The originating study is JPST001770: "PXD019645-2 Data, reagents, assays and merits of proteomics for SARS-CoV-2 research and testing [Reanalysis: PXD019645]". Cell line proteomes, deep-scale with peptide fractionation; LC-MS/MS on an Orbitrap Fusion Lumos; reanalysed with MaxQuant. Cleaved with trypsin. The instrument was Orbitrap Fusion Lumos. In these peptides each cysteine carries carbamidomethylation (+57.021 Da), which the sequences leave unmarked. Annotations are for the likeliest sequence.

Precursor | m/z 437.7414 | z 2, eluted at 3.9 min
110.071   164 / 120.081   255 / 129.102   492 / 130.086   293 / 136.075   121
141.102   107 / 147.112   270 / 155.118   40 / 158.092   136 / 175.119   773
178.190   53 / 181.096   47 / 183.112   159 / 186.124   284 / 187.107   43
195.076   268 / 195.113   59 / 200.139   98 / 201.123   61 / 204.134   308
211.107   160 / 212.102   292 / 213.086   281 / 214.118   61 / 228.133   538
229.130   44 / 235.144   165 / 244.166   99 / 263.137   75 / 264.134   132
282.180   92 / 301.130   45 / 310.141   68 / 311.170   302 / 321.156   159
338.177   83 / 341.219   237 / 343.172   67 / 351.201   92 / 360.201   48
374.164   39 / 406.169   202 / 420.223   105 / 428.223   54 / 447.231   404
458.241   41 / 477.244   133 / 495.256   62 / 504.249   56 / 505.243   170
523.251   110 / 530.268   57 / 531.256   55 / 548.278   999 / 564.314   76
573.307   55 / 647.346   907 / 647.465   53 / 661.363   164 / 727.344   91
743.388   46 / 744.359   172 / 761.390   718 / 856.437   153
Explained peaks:
158.092	y1-NH3+
175.119	y1+
183.112	VT-H2O internal
186.124	NV-CO internal
200.139	a2+
201.123	VT internal
211.107	b2-NH3+
214.118	NV internal
228.133	b2+
229.130	y2-NH3+
343.172	y3-NH3+
360.201	y3+
374.164	TSNA internal
447.231	y4+
530.268	y5-H2O+
531.256	y5-NH3+
548.278	y5+
647.346	y6+
744.359	y7-NH3+
761.390	y7+
Top hit: INVTSNAR - 99%
Formula: C35H63N13O13; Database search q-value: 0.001